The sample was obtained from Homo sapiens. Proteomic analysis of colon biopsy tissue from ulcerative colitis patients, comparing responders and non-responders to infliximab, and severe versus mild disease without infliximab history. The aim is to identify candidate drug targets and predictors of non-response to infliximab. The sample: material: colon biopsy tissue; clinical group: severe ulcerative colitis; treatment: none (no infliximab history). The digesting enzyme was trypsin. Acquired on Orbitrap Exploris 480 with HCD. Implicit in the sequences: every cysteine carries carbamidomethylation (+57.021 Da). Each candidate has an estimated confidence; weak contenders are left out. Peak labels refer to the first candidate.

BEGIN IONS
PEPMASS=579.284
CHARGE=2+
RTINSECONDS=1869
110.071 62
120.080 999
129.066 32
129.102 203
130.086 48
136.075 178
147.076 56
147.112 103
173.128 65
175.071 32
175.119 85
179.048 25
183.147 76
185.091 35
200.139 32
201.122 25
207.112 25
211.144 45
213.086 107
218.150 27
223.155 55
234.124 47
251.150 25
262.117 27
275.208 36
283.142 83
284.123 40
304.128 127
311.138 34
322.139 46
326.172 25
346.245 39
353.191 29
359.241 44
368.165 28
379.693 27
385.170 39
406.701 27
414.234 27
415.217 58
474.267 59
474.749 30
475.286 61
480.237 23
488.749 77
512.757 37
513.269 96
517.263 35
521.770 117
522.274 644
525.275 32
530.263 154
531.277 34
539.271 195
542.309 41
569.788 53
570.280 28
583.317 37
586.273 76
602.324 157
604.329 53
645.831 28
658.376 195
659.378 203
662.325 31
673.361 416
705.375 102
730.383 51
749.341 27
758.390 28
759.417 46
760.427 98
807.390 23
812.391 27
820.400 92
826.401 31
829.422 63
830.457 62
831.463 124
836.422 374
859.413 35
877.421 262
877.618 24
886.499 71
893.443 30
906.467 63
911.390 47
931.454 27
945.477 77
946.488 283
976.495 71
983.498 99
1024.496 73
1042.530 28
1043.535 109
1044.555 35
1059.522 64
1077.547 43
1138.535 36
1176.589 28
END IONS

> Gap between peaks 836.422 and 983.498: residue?
The residue mass of phenylalanine (F) is 147.068, which matches the gap of 147.076.

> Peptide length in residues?
Peptide length = 10 residues.

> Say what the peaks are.
175.119 = y1, 359.241 = y3, 474.267 = y4, 602.324 = y5, 673.361 = y6, 836.422 = y7, 983.498 = y8, 175.071 = b2, 322.139 = b3, 304.128 = b3-H2O, 147.076 = a2, 570.280 = prec-H2O²⁺, 120.080 = F immonium, 136.075 = Y immonium

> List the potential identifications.
1. SSFYAQDALR [0.99]
Probably mixed in: KLYHSEAFTVNFGDTEEAKK [z=4] - 147.112 = y1, 275.208 = y2, 346.245 = y3, 475.286 = y4, 542.309 = b4, 604.329 = y5, 705.375 = y6, 820.400 = y7, 829.422 = b7, 877.421 = y8, 1024.496 = y9, 1138.535 = y10